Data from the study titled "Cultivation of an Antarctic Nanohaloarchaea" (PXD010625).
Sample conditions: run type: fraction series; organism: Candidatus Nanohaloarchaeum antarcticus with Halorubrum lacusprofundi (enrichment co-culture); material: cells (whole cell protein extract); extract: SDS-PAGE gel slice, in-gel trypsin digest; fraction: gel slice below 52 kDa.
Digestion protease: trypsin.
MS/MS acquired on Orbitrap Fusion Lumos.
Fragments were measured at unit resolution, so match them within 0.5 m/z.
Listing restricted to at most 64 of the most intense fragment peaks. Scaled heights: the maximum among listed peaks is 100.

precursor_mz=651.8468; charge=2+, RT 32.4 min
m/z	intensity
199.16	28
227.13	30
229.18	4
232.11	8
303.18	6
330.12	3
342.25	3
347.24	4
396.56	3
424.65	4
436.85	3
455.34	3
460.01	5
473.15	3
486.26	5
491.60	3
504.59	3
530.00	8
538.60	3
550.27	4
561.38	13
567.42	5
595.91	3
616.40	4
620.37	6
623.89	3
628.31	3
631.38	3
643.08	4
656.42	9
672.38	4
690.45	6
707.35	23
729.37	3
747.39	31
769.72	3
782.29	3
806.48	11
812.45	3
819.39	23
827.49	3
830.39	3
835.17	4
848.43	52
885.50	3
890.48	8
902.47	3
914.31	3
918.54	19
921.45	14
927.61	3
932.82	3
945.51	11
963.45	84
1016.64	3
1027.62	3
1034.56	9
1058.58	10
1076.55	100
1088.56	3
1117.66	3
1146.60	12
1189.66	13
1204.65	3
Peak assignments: a2 (199.16); b2 (227.13); y2 (232.11); y3-NH3 (330.12); y3 (347.24); b4 (455.34); y5 (561.38); y6-H2O (672.38); y6 (690.45); y7-H2O (729.37); y7 (747.39); y8-H2O (830.39); y8 (848.43); y9-H2O (945.51); y9 (963.45); y10-H2O (1058.58); y10 (1076.55); y11 (1189.66)
First choice: LLLDTGETLDGR - 0.99
Chemical formula: C55H95N15O21; Calculated mass: 1301.6827 Da; Error: -2.8 ppm; Share of listed intensity explained: 61%; Bonds covered: 9 of 11; Measured neutral mass: 1301.679 Da; Order not fixed by the main ion series: T8-L9, G11-R12